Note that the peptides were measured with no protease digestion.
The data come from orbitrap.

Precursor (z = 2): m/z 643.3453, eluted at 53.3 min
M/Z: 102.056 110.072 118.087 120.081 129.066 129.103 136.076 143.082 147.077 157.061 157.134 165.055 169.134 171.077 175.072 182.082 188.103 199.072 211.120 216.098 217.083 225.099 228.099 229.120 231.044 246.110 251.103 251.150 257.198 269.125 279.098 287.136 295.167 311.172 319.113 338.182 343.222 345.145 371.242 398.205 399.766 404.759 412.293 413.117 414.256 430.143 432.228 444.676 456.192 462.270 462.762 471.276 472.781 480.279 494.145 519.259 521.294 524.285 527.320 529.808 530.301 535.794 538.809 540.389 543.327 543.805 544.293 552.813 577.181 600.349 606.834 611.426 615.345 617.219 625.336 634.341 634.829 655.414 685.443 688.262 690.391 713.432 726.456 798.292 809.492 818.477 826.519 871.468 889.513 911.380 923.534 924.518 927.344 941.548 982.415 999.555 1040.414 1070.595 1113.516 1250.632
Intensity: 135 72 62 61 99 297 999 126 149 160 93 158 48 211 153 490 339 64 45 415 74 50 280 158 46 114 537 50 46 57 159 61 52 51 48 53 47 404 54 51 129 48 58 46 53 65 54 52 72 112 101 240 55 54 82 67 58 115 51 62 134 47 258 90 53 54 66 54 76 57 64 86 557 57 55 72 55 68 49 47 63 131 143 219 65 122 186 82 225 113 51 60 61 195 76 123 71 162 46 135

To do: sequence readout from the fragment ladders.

Precursor neutral mass is 1284.676 Da (m/z 643.3453, charge state 2+).

y series, C-terminal residue first, counted from water plus a proton (19.018):
y1 182.082: +163.064 = Y
y2 345.145: +163.063 = Y
y(n) 871.468: +526.323 = a gap (residues unknown)
y(n) 999.555: +128.087 = K
y(n) 1070.595: +71.040 = A
Beyond the last y ion, up to the whole peptide (MH+): 215.09 = possibly N + T, or Q + S

Beginning at a proton (1.007), read the b ions from the N-terminus:
b2 216.098: +215.091 = possibly N + T, or Q + S
b3 287.136: +71.038 = A
b5 543.327: +256.191 = perhaps K + K
b6 600.349: +57.022 = G
b7 713.432: +113.083 = L/I
b8 826.519: +113.087 = L/I
b9 941.548: +115.029 = D
Difference between MH+ less water and the last b ion: 326.12 = perhaps Y + Y

b 543.327 plus y 871.468 differs from the neutral mass plus two protons by 128.10 = K

The steps fix [gap 215.091]AKKGLLDYY, where a mass stands for residues that they leave open. Mass does not tell L from I, so L stands for either.

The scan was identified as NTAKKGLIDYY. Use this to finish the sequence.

215.091 Da is NT, whose residues add up to 215.091.
Peptide mass: 1284.671 Da (calculated).

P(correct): 99%
Fragment ions: 182.082 -> y1+, 345.145 -> y2+, 871.468 -> y7+, 999.555 -> y8+, 1070.595 -> y9+, 535.794 -> y9++, 216.098 -> b2+, 287.136 -> b3+, 543.327 -> b5+, 600.349 -> b6+, 713.432 -> b7+, 826.519 -> b8+, 941.548 -> b9+, 471.276 -> b9++, 552.813 -> b10++, 199.072 -> b2-NH3+, 269.125 -> b3-H2O+, 398.205 -> b4-NH3+, 809.492 -> b8-NH3+, 404.759 -> b8-H2O++, 923.534 -> b9-H2O+, 924.518 -> b9-NH3+, 462.270 -> b9-H2O++, 462.762 -> b9-NH3++, 543.805 -> b10-H2O++, 544.293 -> b10-NH3++, 188.103 -> a2+, 634.341 -> precursor-H2O++, 634.829 -> precursor-NH3++, 412.293 -> KGLI internal, 136.076 -> Imm-Y